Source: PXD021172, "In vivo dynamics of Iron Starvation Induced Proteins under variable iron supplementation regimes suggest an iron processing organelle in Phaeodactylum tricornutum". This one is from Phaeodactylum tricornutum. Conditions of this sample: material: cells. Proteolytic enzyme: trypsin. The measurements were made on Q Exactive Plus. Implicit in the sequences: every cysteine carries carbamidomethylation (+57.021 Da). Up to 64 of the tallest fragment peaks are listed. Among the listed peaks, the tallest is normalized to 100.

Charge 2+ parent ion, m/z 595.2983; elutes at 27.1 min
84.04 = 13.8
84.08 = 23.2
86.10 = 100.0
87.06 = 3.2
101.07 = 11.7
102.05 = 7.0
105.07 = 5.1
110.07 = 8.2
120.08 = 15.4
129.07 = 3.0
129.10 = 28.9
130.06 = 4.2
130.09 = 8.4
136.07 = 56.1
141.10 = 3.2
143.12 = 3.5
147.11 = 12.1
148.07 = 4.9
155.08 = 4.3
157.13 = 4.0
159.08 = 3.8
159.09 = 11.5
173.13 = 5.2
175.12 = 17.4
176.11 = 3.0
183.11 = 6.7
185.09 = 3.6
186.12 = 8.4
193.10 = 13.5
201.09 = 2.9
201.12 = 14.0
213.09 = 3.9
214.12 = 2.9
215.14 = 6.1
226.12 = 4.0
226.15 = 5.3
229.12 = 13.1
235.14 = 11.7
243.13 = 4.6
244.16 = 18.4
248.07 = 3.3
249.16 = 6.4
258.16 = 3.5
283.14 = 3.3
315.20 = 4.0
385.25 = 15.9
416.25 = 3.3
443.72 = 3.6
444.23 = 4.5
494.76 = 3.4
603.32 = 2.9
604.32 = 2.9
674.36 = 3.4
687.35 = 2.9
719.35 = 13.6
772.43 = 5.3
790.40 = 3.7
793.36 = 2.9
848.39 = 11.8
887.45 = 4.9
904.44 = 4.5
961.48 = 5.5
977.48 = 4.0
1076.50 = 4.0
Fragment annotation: {"imm L/I": 86.10, "y1-H2O": 129.10, "imm K-NH3": 84.08, "y2": 244.16, "a2": 201.12, "imm E-H2O": 84.04, "y7": 719.35, "b2": 229.12, "y1": 147.11, "y8": 848.39, "y1-NH3": 130.09, "imm E": 102.05, "y9": 961.48, "y2-H2O": 226.15, "y10": 1076.50, "y3": 315.20, "y4": 416.25}
Possible sequences:
* LDIESSETAPK: very likely
Elemental formula: C50H84N12O21
Mass error: -4.5 ppm
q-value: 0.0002
Protein: Heat shock protein Hsp20 (HSP20B, B5Y4C1)
Order not fixed by the main ion series: S5-E7